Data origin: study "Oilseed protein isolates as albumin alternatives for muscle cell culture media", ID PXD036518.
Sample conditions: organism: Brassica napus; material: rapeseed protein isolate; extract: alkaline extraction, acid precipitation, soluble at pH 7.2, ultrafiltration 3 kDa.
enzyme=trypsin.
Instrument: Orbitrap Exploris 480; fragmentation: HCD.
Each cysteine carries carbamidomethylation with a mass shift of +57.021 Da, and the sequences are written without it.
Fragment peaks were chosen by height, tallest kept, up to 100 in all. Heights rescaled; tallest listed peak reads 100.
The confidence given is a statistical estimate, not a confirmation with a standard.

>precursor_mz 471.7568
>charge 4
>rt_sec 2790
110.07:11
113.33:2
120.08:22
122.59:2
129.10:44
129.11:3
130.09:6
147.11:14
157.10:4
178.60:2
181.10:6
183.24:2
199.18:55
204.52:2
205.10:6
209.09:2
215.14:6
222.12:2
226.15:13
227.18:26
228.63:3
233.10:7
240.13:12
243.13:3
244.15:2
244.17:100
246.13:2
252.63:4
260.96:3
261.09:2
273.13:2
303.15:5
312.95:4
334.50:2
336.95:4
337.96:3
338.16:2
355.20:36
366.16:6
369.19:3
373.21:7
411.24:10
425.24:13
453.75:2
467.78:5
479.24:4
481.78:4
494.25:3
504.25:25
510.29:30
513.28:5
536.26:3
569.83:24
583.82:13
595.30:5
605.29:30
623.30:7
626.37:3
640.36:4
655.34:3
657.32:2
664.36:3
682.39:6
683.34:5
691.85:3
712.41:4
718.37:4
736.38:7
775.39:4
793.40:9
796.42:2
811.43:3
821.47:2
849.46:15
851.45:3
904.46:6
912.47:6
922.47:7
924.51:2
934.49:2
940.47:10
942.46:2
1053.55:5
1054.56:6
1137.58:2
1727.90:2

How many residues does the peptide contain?
16 residues long.

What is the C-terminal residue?
Lysine, K.

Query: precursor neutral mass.
Evaluating 4 × (m/z − 1.00728) gives 1882.998 Da.

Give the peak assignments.
147.11 (y1), 244.17 (y2), 122.59 (y2++), 373.21 (y3), 504.25 (y4), 252.63 (y4++), 605.29 (y5), 303.15 (y5++), 718.37 (y6), 922.47 (y8), 227.18 (b2), 712.41 (b6), 849.46 (b7), 425.24 (b7++), 481.78 (b8++), 510.29 (b9++), 583.82 (b10++), 640.36 (b11++), 129.10 (y1-H2O), 130.09 (y1-NH3), 226.15 (y2-H2O), 355.20 (y3-H2O), 904.46 (y8-H2O), 691.85 (y12-H2O++), 199.18 (a2), 821.47 (a7), 205.10 (internal TM-CO), 215.14 (internal LT), 233.10 (internal TM), 243.13 (internal IE), 261.09 (internal ME), 366.16 (internal PMH), 479.24 (internal PMHI), 494.25 (internal KPMH), 536.26 (internal PMHIG), 683.34 (internal PMHIGF), 110.07 (immonium H), 120.08 (immonium F)

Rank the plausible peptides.
1) IIEKPMHIGFLTMEPK - 0.99

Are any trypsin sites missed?
Count: 0.

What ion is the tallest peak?
At m/z 244.17: y2, corresponding to the last 2 residues (PK), charge 1+.

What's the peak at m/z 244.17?
The peak at m/z 244.17 belongs to y2, i.e. the last 2 residues (PK), charge 1+.